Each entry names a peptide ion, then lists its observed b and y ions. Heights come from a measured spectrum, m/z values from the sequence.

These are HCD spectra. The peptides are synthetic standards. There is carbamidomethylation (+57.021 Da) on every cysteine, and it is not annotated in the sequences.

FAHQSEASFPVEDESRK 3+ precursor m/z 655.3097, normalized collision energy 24
147.113: 5 (y1), 219.113: 2 (b2), 260.148: 2 (y4^2), 317.661: 3 (y5^2), 356.172: 14 (b3)
382.183: 4 (y6^2), 390.246: 3 (y3), 429.691: 7 (b8^2), 480.243: 100 (y8^2), 484.230: 8 (b4)
503.225: 5 (b9^2), 519.289: 5 (y4), 551.751: 10 (b10^2), 553.777: 11 (y9^2), 571.262: 4 (b5)
597.293: 4 (y10^2), 601.285: 4 (b11^2), 632.812: 8 (y11^2), 634.315: 25 (y5), 697.333: 7 (y12^2)
700.305: 5 (b6), 723.320: 2 (b13^2), 740.849: 27 (y13^2), 763.358: 30 (y6), 771.342: 9 (b7)
804.879: 28 (y14^2), 858.374: 22 (b8), 862.427: 14 (y7), 873.408: 10 (y15^2), 909.408: 2 (b16^2)
959.479: 46 (y8), 1005.442: 27 (b9), 1201.564: 2 (b11), 1445.633: 2 (b13)

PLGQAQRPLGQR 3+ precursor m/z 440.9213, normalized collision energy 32
175.119: 8 (y1), 211.144: 7 (b2), 268.166: 2 (b3), 285.672: 1 (y5^2), 303.178: 1 (y2)
360.199: 2 (y3), 363.722: 1 (y6^2), 376.214: 1 (b7^2), 396.224: 1 (b4), 427.751: 2 (y7^2)
463.270: 6 (y8^2), 527.299: 5 (y9^2), 555.810: 100 (y10^2), 570.336: 6 (y5), 612.352: 69 (y11^2)
751.421: 1 (b7)

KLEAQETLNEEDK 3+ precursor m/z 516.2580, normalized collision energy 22
147.113: 2 (y1), 242.186: 3 (b2), 260.616: 1 (y4^2), 262.140: 6 (y2), 285.666: 10 (b5^2)
317.638: 8 (y5^2), 350.187: 12 (b6^2), 371.229: 9 (b3), 374.180: 13 (y6^2), 391.182: 6 (y3)
400.711: 27 (b7^2), 424.703: 11 (y7^2), 442.266: 11 (b4), 457.253: 3 (b8^2), 489.225: 2 (y8^2)
514.275: 2 (b9^2), 520.225: 17 (y4), 570.325: 21 (b5), 578.796: 3 (b10^2), 588.773: 2 (y10^2)
634.268: 100 (y5), 643.317: 1 (b11^2), 699.367: 31 (b6), 700.831: 3 (b12^2), 709.836: 1 (y12^2)
747.352: 47 (y6), 800.415: 31 (b7), 848.400: 26 (y7), 913.499: 5 (b8), 977.442: 11 (y8)
1027.542: 1 (b9)

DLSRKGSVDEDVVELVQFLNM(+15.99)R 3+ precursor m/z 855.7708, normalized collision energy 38
175.119: 13 (y1), 229.118: 25 (b2), 316.150: 2 (b3), 322.154: 4 (y2), 372.704: 1 (b7^2)
422.238: 4 (b8^2), 436.197: 18 (y3), 472.251: 9 (b4), 479.751: 21 (b9^2), 544.273: 16 (b10^2)
549.281: 14 (y4), 600.346: 5 (b5), 601.786: 100 (b11^2), 651.320: 28 (b12^2), 657.368: 2 (b6)
696.350: 20 (y5), 700.854: 7 (b13^2), 744.400: 9 (b7), 765.376: 11 (b14^2), 821.918: 2 (b15^2)
824.408: 24 (y6), 843.468: 10 (b8), 923.477: 15 (y7), 958.495: 15 (b9), 1036.561: 7 (y8)
1087.538: 7 (b10), 1165.603: 6 (y9), 1202.565: 22 (b11), 1264.672: 3 (y10), 1301.633: 5 (b12)